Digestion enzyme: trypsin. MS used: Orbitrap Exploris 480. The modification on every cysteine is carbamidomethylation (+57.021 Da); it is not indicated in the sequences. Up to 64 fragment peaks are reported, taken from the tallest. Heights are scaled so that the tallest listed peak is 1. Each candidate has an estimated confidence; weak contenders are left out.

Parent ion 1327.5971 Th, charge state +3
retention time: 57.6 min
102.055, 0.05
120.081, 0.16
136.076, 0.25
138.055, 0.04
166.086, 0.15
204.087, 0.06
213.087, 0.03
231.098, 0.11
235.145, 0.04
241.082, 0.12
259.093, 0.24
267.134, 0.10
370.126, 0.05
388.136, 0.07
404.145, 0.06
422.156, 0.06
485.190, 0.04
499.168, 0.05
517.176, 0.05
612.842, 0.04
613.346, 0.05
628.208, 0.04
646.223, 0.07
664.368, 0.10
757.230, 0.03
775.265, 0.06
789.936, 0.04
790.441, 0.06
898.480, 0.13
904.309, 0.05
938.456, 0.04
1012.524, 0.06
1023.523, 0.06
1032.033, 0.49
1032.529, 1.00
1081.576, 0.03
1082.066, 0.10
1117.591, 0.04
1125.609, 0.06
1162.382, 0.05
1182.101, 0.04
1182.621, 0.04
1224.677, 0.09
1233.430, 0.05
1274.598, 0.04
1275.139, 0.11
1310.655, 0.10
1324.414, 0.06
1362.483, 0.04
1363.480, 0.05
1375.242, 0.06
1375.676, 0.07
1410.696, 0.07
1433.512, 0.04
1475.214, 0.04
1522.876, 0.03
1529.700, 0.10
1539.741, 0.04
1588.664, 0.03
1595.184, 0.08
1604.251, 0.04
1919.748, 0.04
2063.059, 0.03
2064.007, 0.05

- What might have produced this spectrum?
  EEEEEEEEEAEAGEEAVPEEEGPTVVLNPHPSLGYK
Confidence: firm

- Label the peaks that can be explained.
  102.055: a1; 136.076: imm(Y); 231.098: a2; 241.082: b2-H2O; 259.093: b2; 370.126: b3-H2O; 388.136: b3; 485.190: int(PEEE); 499.168: b4-H2O; 517.176: b4; 612.842: y11^2+; 613.346: y11^2+ iso1; 628.208: b5-H2O; 646.223: b5; 664.368: y6; 775.265: b6; 789.936: y15^2+; 790.441: y15^2+ iso1; 898.480: y8; 904.309: b7; 1012.524: y9; 1023.523: y19-NH3^2+; 1032.033: y19^2+; 1032.529: y19^2+ iso1; 1125.609: y10; 1224.677: y11; 1233.430: b10; 1362.483: b11; 1363.480: b11 iso1; 1433.512: b12; 2063.059: y19